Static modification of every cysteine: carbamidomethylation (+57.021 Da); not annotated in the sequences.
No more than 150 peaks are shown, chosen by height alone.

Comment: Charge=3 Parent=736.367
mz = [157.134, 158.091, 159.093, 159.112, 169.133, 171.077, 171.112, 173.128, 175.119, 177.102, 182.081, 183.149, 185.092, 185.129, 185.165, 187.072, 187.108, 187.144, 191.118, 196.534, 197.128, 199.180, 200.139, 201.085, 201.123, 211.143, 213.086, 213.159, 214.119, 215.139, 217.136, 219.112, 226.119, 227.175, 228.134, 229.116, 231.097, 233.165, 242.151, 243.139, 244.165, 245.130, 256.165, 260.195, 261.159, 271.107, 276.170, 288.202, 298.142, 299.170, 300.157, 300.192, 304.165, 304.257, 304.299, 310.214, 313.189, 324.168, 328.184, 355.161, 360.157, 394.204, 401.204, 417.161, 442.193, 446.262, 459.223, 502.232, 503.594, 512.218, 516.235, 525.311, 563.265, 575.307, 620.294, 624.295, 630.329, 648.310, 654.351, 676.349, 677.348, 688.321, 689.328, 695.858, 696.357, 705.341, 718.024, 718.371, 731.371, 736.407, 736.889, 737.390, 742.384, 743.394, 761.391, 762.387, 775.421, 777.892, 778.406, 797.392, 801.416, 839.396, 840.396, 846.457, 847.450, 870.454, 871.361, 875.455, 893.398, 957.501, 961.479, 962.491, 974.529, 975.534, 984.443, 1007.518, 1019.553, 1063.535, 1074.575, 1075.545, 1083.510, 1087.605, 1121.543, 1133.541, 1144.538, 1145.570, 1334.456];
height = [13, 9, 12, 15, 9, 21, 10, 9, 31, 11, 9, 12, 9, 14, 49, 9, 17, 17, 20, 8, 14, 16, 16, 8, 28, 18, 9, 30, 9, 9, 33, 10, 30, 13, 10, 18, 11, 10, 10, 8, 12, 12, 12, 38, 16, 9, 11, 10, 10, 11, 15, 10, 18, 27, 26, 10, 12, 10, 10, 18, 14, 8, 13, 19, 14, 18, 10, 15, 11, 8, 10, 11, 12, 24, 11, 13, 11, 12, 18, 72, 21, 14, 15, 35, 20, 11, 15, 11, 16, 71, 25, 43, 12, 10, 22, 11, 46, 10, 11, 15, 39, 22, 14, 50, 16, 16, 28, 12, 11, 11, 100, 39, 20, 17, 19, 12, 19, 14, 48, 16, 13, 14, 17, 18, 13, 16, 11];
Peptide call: VISPQEFCTAIDAVTEADIK (confident)
Modified residues: only the fixed ones
Chemical formula: C96H155N23O34S
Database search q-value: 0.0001
Neutral mass: 2206.079 Da
Order not fixed by the main ion series: V1-I2, P4-Q5, C8-A10, A17-D18, I19-K20
Peak labels: 185.165 (a2) | 213.159 (b2) | 260.195 (y2) | 300.157 (internal-AID) | 300.192 (b3) | 355.161 (internal-PQE) | 401.204 (internal-TAID) | 417.161 (internal-TEAD) | 442.193 (internal-SPQE) | 446.262 (y4) | 502.232 (internal-PQEF) | 525.311 (b5) | 575.307 (y5) | 654.351 (b6) | 676.349 (y6) | 677.348 (y6 isotope) | 775.421 (y7) | 801.416 (b7) | 846.457 (y8) | 961.479 (y9) | 962.491 (y9 isotope) | 1074.575 (y10) | 1133.541 (b10)

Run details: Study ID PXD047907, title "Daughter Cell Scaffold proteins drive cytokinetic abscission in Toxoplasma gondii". The analysed material came from Toxoplasma gondii GT1. The study characterises Daughter Cell Scaffold proteins (DCS1, DCS2, PP2A-B2/DCS3) needed for cytokinetic abscission in Toxoplasma gondii tachyzoites. HA-tagged auxin-degradable strains and the parental Tir1 strain were used in anti-HA co-immunoprecipitations, with input and bound fractions analysed by mass spectrometry to find interacting partners. Experimental condition: material: tachyzoites. Enzymatic digestion was performed using trypsin. The peptides were measured on Q Exactive.